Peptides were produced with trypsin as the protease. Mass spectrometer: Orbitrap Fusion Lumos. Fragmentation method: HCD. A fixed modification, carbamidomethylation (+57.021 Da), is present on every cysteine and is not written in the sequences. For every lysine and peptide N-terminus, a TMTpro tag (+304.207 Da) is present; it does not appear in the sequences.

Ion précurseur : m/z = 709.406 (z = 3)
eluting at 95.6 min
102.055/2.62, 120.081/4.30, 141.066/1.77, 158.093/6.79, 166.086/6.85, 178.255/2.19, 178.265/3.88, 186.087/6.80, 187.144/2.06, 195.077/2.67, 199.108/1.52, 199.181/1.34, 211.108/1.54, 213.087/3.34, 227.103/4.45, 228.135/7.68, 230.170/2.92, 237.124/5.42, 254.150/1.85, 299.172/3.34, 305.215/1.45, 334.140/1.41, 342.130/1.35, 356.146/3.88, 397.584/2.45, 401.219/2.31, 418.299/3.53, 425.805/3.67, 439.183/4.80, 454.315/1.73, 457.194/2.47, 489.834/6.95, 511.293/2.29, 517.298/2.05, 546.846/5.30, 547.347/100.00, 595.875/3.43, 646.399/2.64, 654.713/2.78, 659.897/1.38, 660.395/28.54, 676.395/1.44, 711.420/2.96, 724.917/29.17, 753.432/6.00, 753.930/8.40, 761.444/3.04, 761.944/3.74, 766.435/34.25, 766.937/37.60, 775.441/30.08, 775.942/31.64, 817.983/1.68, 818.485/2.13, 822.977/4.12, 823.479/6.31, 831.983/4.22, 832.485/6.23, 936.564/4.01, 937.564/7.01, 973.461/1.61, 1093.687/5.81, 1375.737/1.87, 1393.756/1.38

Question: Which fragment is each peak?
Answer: b5 2+ = 547.347 | b9-H2O 2+ 13C = 766.937 | b9-H2O 2+ = 766.435 | b9 2+ 13C = 775.942 | b9 2+ = 775.441 | b8 2+ = 724.917 | b7 2+ = 660.395 | internal LN = 228.135 | b4 2+ = 489.834 | y1 = 166.086 | internal NA = 186.087 | internal NA-CO = 158.093 | b10-H2O 2+ 13C = 823.479 | b10 2+ 13C = 832.485 | b5 = 1093.687 | y2 = 237.124 | internal PE = 227.103 | imm(F) = 120.081 | b10 2+ = 831.983 | b10-H2O 2+ = 822.977 | internal PEE = 356.146 | b2 2+ = 425.805 | b1 = 418.299 | b6 2+ = 595.875 | internal DP = 213.087 | internal LNA = 299.172 | imm(E) = 102.055 | internal PEET = 457.194 | b3 2+ = 454.315 | internal PE-CO = 199.108 | whole tag = 305.215 | internal KGAD = 676.395 | y3-NH3 = 334.140 | internal DPE = 342.130

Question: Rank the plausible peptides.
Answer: LKGADPEETILNAF
Conf.: 0.99

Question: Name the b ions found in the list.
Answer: b1, b2, b3, b4, b5, b6, b7, b8, b9 and b10.

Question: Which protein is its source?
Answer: Myosin regulatory light chain 2, ventricular/cardiac muscle isoform (Myl2, P51667), residues 90 to 103.

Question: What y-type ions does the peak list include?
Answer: y1 and y2.